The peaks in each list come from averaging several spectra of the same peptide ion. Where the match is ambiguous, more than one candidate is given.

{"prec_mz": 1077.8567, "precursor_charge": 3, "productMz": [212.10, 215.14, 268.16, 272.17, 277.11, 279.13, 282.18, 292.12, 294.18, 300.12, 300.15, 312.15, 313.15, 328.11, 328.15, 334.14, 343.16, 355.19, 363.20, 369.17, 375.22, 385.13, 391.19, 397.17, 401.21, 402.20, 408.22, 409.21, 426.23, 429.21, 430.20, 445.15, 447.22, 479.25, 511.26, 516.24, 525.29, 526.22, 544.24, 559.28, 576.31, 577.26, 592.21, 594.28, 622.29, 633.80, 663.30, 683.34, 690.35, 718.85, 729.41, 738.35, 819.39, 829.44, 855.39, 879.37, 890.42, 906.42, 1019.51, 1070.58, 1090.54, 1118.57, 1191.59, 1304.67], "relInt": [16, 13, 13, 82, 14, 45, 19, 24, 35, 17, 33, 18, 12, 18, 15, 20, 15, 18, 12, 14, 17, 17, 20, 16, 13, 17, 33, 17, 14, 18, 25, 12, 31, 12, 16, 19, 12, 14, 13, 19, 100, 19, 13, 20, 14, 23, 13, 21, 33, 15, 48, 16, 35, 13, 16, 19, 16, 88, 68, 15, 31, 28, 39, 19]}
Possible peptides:
1. EGLFFSGPALVFEGEESMITAISENPANFK 99%
Calculated monoisotopic mass: 3230.5482 Da
Backbone bonds with an ion: 15 of 29
Stretches of unproven order: E1-L3, S6-A9, F12-M18, A21-S23, F29-K30
Identified fragments: 212.10 (internal-NP), 215.14 (internal-IT), 277.11 (internal-FE), 282.18 (internal-PAL), 292.12 (internal-FSG), 294.18 (y2), 300.15 (b3), 313.15 (internal-SGPA), 334.14 (internal-FEG), 391.19 (y3-NH3), 408.22 (y3), 429.21 (b4-H2O), 430.20 (internal-PANF), 445.15 (internal-EGEE), 447.22 (b4), 479.25 (y4), 559.28 (y5-NH3), 576.31 (y5), 594.28 (b5), 663.30 (b6-H2O), 690.35 (y6), 819.39 (y7), 906.42 (b9), 1019.51 (b10), 1090.54 (y10), 1118.57 (b11), 1191.59 (y11), 1304.67 (y12)

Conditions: Organism of origin: Zea mays. The fragmentation method was CID.